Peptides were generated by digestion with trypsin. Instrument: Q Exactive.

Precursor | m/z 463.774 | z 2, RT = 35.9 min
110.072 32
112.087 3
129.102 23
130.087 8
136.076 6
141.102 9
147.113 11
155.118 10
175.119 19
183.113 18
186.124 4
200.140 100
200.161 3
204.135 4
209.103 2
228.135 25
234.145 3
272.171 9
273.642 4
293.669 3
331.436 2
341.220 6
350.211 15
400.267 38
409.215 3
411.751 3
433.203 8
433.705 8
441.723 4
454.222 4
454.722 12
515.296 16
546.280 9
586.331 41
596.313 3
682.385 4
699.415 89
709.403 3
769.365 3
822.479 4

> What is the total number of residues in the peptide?
8 residues long.

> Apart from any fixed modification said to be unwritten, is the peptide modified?
Negative.

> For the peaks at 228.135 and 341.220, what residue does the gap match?
Between the peaks lies a gap of 113.085, matching leucine or isoleucine (L/I), for which the residue mass is 113.084.

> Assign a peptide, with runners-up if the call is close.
{"NILADKPR": "very strong"}

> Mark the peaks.
Imm-R-NH3 at 112.09 | y(1) at 175.12 | a(2) at 200.14 | b(2) at 228.14 | y(2) at 272.17 | y(5) 2+ at 293.67 | b(3) at 341.22 | y(6) 2+ at 350.21 | y(3) at 400.27 | y(4) at 515.30 | y(5) at 586.33 | y(6)-NH3 at 682.39 | y(6) at 699.42

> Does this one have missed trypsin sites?
Missed cleavages: none.

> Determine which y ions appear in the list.
y1, y2, y3, y4, y5 and y6.

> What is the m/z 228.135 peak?
That's b(2) at m/z 228.135, in other words the first 2 residues (NI), charge 1+.